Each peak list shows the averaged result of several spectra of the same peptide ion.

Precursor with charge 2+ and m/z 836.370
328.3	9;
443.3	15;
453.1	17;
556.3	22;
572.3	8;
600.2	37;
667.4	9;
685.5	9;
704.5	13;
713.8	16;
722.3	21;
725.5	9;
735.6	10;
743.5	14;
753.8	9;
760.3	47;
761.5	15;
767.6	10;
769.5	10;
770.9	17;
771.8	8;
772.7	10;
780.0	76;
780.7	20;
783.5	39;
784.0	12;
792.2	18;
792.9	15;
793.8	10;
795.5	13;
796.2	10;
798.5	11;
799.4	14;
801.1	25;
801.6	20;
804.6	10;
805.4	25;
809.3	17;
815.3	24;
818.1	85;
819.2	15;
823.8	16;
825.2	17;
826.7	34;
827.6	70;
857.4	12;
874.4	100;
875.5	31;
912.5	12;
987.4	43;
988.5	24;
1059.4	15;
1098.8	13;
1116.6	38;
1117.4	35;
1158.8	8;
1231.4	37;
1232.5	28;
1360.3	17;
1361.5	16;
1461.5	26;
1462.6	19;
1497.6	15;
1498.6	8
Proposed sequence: LPTEDELNC[Carbamidomethyl]FYDR - firm
Formula: C72H106N18O26S
Calculated monoisotopic mass: 1670.7246 Da
Backbone bonds with an ion: 11 of 12
Protein match: Ergothioneine biosynthesis protein 1 (egt1, O94632)
Organism: Schizosaccharomyces pombe
Fragment ions:
y3: 453.1
b5: 556.3
y4: 600.2
b6-H2O: 667.4
y5: 760.3
y12(2+): 780.0
b7: 798.5
precursor-H2O(2+): 827.6
y6-NH3: 857.4
y6: 874.4
y6 iso1: 875.5
b8: 912.5
y7: 987.4
y7 iso1: 988.5
y8: 1116.6
y9: 1231.4
y9 iso1: 1232.5
y10: 1360.3
y10 iso1: 1361.5
y11: 1461.5
y11 iso1: 1462.6
b12: 1497.6
b12 iso1: 1498.6

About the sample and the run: The biological material was derived from Schizosaccharomyces pombe. Which fragmentation method? CID. Expect fragment mass errors of up to 0.5 m/z.